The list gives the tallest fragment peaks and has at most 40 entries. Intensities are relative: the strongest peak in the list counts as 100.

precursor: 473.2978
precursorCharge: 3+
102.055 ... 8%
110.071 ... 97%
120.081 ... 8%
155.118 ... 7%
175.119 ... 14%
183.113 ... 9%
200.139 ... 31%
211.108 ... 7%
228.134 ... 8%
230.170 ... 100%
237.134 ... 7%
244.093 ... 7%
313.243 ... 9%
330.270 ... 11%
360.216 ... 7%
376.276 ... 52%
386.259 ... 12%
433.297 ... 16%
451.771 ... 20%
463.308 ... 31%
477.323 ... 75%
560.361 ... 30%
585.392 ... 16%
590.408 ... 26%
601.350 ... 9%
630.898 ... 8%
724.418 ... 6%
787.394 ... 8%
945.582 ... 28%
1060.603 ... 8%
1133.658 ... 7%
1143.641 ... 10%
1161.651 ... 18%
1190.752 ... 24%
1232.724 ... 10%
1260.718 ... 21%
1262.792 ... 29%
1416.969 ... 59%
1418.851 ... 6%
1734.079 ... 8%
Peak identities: 376.276: y1 +K(+229.16) | 477.323: y2 +T | 590.408: y3 +I | 1190.752: y6 +K(+229.16)NE | 228.134: b2 +NL | 585.392: b3 +K(+229.16) | 211.108: b2-NH3 | 200.139: a2 | 601.350: internal K(+229.16)NE | 102.055: E immonium | 230.170: whole tag
Suggested sequence: NLK(+229.16)NEITK(+229.16)
Est. probability: 0.99
Mods: a TMT 6/10/11-plex tag on K3 and a TMT 6/10/11-plex tag on K8; Molecular formula: C57[13C]8H114N14[15N]2O18; Theoretical neutral mass: 1416.8706 Da; Precursor mass error: +0.7 ppm; Cleavages seen: 5 of 7; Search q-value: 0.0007; Source protein: Coatomer subunit alpha (COPA, P53621); Residues: 439-446; Species: Homo sapiens; Observed mass: 1416.872 Da

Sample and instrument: The sample was sourced from Homo sapiens. Proteolytic enzyme: trypsin. The mass spectrometer was Q Exactive HF-X. Peaks come from MaxQuant's processed lists, in which most multiply charged fragments are given as 1+.